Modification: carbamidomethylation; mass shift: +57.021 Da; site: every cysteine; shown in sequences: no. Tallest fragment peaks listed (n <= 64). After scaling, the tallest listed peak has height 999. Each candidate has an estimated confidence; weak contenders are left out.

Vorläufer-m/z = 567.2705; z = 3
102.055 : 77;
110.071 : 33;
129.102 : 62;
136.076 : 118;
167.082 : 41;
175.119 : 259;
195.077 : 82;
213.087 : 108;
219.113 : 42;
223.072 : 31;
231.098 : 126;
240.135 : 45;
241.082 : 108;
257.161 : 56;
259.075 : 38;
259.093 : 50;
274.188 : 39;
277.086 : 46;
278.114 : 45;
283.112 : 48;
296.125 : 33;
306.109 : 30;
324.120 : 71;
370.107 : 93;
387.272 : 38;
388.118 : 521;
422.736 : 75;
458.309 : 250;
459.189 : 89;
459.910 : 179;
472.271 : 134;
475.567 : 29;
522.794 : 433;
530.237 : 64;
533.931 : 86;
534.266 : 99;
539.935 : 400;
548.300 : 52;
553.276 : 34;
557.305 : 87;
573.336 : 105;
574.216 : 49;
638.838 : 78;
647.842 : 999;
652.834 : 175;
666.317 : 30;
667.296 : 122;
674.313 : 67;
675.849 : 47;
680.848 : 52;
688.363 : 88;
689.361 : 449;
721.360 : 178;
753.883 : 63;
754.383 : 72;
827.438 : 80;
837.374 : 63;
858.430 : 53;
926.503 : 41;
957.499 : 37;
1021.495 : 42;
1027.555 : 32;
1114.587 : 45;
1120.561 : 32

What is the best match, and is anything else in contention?
EEM(+15.99)YSTVRDDALVR
Confidence in the match: very high

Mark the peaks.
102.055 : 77 [a1+];
110.071 : 33 [?];
129.102 : 62 [?];
136.076 : 118 [immonium Y];
167.082 : 41 [?];
175.119 : 259 [y1+];
195.077 : 82 [?];
213.087 : 108 [?];
219.113 : 42 [?];
223.072 : 31 [?];
231.098 : 126 [a2+];
240.135 : 45 [?];
241.082 : 108 [b2-H2O+];
257.161 : 56 [y2-NH3+];
259.075 : 38 [internal EM(+15.99)-H2O];
259.093 : 50 [b2+];
274.188 : 39 [y2+];
277.086 : 46 [internal EM(+15.99)];
278.114 : 45 [?];
283.112 : 48 [?];
296.125 : 33 [?];
306.109 : 30 [?];
324.120 : 71 [?];
370.107 : 93 [?];
387.272 : 38 [y3+];
388.118 : 521 [b3-H2O+];
422.736 : 75 [y7++];
458.309 : 250 [y4+];
459.189 : 89 [?];
459.910 : 179 [?];
472.271 : 134 [y8++];
475.567 : 29 [?];
522.794 : 433 [y9++];
530.237 : 64 [?];
533.931 : 86 [?];
534.266 : 99 [?];
539.935 : 400 [?];
548.300 : 52 [?];
553.276 : 34 [?];
557.305 : 87 [y10-H2O++];
573.336 : 105 [y5+];
574.216 : 49 [?];
638.838 : 78 [y11-H2O++];
647.842 : 999 [y11++];
652.834 : 175 [?];
666.317 : 30 [?];
667.296 : 122 [?];
674.313 : 67 [?];
675.849 : 47 [?];
680.848 : 52 [?];
688.363 : 88 [y6+];
689.361 : 449 [y12-CH4SO++];
721.360 : 178 [y12++];
753.883 : 63 [?];
754.383 : 72 [?];
827.438 : 80 [y7-NH3+];
837.374 : 63 [?];
858.430 : 53 [?];
926.503 : 41 [y8-NH3+];
957.499 : 37 [?];
1021.495 : 42 [?];
1027.555 : 32 [y9-NH3+];
1114.587 : 45 [y10-NH3+];
1120.561 : 32 [?]

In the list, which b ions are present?
b2.

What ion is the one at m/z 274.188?
The peak at m/z 274.188 is the ion y2+, which here means the last 2 residues (VR), charge 1+.

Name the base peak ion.
You are looking at y11++ at m/z 647.842, which corresponds to the last 11 residues (YSTVRDDALVR), charge 2+.